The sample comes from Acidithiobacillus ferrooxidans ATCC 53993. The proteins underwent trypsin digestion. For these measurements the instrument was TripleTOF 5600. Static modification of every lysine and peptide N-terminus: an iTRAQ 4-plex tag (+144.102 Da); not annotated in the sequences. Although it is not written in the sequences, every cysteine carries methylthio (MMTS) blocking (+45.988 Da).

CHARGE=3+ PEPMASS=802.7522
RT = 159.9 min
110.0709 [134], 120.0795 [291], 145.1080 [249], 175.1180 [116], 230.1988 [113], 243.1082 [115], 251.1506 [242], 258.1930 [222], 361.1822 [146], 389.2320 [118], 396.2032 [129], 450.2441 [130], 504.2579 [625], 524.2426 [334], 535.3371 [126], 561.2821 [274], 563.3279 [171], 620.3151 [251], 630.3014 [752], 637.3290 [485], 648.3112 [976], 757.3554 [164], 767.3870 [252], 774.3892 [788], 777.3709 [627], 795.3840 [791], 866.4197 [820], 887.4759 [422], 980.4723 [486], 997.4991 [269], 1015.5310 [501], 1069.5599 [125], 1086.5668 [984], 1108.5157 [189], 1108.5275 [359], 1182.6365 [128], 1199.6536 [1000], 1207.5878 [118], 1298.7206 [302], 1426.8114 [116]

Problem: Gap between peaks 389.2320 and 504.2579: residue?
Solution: The gap comes to 115.0259. The residue that fits is aspartate (D), residue mass 115.0269.

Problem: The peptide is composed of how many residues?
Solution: Its length is 20 residues.

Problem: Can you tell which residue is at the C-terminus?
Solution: Arginine, symbol R.

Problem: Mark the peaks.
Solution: {"175.12": "y1 +R", "361.18": "y3 +GE", "524.24": "y4 +Y", "637.33": "y5 +L", "774.39": "y6 +H", "887.48": "y7 +I", "1015.53": "y8 +Q", "1086.57": "y9 +A", "1199.65": "y10 +L", "1298.72": "y11 +V", "258.19": "b1 +I", "389.23": "b2 +M", "504.26": "b3 +D", "561.28": "b4 +G", "648.31": "b5 +S", "795.38": "b6 +F", "866.42": "b7 +A", "980.47": "b8 +N", "1108.52": "b9 +Q", "1207.59": "b10 +V", "757.36": "y6-NH3", "1182.64": "y10-NH3", "630.30": "b5-H2O", "777.37": "b6-H2O", "230.20": "a1", "620.32": "a5", "767.39": "a6", "243.11": "internal NQ", "251.15": "internal IH", "450.24": "internal AQIH", "110.07": "Imm-H", "120.08": "Imm-F", "145.11": "whole tag"}

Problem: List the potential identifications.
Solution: IMDGSFANQVLAQIHLYGER - near certain, 99%

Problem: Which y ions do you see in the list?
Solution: y1, y3, y4, y5, y6, y7, y8, y9, y10 and y11.

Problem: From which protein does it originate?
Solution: Adenosylhomocysteinase (ahcY, A0A2W1K676), residues 385 to 404.